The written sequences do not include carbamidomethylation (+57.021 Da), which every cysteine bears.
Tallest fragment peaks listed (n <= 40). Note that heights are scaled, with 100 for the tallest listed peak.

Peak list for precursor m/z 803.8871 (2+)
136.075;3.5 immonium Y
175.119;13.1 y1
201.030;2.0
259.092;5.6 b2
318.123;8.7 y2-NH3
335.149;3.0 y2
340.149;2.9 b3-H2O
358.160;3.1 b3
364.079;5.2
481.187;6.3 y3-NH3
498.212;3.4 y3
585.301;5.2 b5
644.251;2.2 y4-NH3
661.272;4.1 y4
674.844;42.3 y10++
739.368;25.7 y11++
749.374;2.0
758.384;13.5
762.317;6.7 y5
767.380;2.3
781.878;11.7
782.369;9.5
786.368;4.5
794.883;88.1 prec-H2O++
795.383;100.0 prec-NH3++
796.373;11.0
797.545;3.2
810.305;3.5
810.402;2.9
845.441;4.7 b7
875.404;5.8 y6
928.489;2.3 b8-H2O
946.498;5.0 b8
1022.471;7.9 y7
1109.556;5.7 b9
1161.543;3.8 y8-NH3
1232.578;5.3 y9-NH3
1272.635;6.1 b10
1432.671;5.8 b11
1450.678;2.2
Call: EEVARFLTYYCR
P(correct): 99%
Modifications: only the fixed ones
Elemental formula: C72H107N19O21S
Theoretical neutral mass: 1605.7610 Da
Precursor mass error: -0.8 ppm
Intensity explained: 84%
Backbone bonds with an ion: 10 of 11
Measured neutral mass: 1605.760 Da

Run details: Sample conditions: run type: standard. Fragmentation type: HCD. Material: synthetic peptides.